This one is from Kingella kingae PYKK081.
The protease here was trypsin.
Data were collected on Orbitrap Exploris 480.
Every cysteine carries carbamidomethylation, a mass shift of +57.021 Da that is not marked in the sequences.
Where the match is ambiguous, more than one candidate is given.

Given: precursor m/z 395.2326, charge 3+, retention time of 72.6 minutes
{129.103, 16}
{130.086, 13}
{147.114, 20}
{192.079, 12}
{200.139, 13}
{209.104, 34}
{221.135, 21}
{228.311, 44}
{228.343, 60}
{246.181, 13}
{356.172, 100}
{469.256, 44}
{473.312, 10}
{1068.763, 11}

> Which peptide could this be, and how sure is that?
- AHFILENLVK	0.99

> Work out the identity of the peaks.
129.10	y1-H2O
130.09	y1-NH3
147.11	y1
209.10	b2
246.18	y2
356.17	b3
469.26	b4
473.31	y4